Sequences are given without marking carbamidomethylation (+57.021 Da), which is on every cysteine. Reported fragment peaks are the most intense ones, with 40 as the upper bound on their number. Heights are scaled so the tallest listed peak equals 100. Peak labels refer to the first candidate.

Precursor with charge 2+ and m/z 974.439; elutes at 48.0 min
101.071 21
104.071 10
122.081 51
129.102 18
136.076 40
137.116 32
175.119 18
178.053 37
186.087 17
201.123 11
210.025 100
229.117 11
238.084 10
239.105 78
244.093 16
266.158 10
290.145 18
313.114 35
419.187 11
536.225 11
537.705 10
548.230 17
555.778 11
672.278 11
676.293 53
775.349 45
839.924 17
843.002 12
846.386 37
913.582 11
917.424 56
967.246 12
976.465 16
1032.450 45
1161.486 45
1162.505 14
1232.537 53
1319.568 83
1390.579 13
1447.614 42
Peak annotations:
- y2 +RD, 290.145
- y3 +E, 419.187
- y4 +E, 548.230
- y5 +Q, 676.293
- y6 +V, 775.349
- y7 +A, 846.386
- y8 +A, 917.424
- y9 +D, 1032.450
- y10 +E, 1161.486
- y11 +A, 1232.537
- y12 +S, 1319.568
- y14 +GA, 1447.614
- b2 +LD, 229.117
- a2, 201.123
- int QG, 186.087
- int DQ, 244.093
- Imm-Q, 101.071
Proposed peptides:
1. LDQGSGASAEDAAVQEERD - near certain, 99%
Theoretical neutral mass: 1946.8454 Da; Explained intensity: 50%; Backbone bonds with an ion: 13 of 18; Source protein: Perilipin-4 (PLIN4, Q96Q06); Organism: Homo sapiens; Measured neutral mass: 1946.863 Da; Stretches of unproven order: L1-D2, Q3-S5, G6-A7, R18-D19

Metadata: The sample derives from Homo sapiens. Fragment ions were generated by HCD.